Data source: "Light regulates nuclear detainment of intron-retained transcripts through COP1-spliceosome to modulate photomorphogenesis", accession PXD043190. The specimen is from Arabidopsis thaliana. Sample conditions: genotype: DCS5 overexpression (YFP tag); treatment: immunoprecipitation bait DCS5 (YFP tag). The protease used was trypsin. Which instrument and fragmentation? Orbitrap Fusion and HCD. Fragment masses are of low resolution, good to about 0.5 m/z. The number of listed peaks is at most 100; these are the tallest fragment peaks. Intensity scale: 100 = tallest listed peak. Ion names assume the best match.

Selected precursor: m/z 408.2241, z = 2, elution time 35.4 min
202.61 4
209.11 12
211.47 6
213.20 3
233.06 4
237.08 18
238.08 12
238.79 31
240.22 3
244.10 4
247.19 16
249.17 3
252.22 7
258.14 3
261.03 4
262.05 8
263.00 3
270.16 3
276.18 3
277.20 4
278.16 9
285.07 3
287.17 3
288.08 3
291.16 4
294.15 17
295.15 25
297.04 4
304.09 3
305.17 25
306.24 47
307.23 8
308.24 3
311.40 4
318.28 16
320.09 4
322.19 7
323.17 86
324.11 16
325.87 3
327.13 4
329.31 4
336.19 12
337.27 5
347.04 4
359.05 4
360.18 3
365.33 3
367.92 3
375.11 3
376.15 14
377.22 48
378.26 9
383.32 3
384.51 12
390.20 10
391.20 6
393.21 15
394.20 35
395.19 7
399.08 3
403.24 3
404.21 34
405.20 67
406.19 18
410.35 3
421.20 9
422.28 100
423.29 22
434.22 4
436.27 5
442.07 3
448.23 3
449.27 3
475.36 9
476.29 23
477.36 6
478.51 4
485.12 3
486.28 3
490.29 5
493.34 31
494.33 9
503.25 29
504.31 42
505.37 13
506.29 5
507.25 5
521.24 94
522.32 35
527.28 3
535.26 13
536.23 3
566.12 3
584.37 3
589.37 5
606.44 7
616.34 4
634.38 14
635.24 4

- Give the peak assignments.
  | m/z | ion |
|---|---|
| 394.20 | y3 |
| 493.34 | y4 |
| 323.17 | b3 |
| 422.28 | b4 |
| 521.24 | b5 |
| 634.38 | b6 |
| 305.17 | b3-18 |
| 404.21 | b4-18 |
| 503.25 | b5-18 |
| 504.31 | b5-17 |
| 616.34 | b6-18 |
| 295.15 | y2 or a3 |
| 395.19 | y3 iso1 |
| 423.29 | b4 iso1 |
| 494.33 | y4 iso1 |
| 505.37 | b5-17 iso1 |
| 522.32 | b5 iso1 |
| 635.24 | b6 iso1 |

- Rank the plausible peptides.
  QGHVVIY 90%

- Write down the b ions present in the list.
  b3, b4, b5 and b6.

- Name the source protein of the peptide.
  Patellin-2 (PATL2, Q56ZI2), residues 423 to 429 (shared; other genes: 4).